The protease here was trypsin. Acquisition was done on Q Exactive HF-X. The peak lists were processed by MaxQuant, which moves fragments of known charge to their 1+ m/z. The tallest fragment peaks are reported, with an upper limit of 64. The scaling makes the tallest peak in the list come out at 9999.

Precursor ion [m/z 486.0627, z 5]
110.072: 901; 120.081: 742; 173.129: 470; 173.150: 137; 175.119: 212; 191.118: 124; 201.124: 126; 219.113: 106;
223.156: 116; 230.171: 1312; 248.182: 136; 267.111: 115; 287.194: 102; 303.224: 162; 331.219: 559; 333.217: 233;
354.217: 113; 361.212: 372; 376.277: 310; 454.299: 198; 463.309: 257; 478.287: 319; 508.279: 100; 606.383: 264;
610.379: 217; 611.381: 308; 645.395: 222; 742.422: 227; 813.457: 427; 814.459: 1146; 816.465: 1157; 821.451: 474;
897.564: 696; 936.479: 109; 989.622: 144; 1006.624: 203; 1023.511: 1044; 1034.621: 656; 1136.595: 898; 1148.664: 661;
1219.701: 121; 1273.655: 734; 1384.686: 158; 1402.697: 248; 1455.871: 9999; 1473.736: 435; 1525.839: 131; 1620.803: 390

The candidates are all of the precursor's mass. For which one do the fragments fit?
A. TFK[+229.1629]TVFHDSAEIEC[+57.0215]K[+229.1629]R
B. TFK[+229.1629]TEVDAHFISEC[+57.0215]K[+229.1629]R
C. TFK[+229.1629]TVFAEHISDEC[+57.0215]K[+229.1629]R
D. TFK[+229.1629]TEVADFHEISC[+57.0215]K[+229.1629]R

It's C: TFK[+229.1629]TVFAEHISDEC[+57.0215]K[+229.1629]R. Counting the matched b and y ions gives 6 for A, 4 for B, 11 for C and 3 for D.

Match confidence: almost certain
Peak annotations: 110.072 -> imm H | 120.081 -> imm F | 175.119 -> y1 | 230.171 -> whole tag | 354.217 -> b4^2 | 606.383 -> b3 | 821.451 -> y4 | 936.479 -> y5 | 1023.511 -> y6 | 1136.595 -> y7 | 1273.655 -> y8 | 1384.686 -> y9-18 | 1402.697 -> y9 | 1473.736 -> y10 | 1620.803 -> y11